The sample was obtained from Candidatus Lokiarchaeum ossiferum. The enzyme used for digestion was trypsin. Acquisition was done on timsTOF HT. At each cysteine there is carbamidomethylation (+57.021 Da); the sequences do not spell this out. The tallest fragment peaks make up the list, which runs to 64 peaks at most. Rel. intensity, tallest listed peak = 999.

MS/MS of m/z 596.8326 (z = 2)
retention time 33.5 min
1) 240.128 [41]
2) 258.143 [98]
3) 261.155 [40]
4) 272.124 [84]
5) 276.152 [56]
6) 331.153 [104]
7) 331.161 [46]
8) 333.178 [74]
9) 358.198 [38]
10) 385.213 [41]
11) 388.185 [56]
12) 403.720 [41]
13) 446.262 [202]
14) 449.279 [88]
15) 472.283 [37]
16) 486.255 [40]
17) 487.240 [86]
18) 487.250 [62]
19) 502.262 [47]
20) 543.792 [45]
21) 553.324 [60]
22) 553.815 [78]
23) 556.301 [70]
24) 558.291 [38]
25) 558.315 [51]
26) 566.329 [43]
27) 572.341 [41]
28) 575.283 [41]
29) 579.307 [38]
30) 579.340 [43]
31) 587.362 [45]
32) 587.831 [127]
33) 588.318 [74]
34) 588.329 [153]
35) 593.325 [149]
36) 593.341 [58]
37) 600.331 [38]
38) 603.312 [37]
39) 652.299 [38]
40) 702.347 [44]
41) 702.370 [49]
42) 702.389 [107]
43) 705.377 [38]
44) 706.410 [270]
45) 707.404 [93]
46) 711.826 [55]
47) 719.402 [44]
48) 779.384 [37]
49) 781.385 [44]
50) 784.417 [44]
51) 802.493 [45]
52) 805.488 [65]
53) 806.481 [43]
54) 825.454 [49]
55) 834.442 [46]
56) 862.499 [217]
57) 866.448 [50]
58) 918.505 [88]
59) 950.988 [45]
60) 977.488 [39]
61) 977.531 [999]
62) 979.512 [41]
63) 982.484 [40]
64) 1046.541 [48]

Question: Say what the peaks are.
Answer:
y2-H2O	258.143
int(DGV)	272.124
y2	276.152
b3	331.161
y3-NH3	358.198
b4	388.185
y4	446.262
b5	487.250
y10²⁺	553.324
a6	572.341
parent-H2O²⁺	587.831
parent-NH3²⁺	588.318
parent-H2O²⁺+i	588.329
y5	593.325
b6	600.331
y6	706.410
y7	805.488
y8	862.499
y9	977.531
b10	1046.541

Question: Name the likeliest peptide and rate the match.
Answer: SKDGVIFAVEK (0.99)

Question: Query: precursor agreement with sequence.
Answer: Calculated m/z: 596.8322; error: +0.6 ppm.

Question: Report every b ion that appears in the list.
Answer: b3, b4, b5, b6 and b10.

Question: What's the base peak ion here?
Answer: Peak m/z 977.531 -> y9: the last 9 residues (DGVIFAVEK), charge 1+.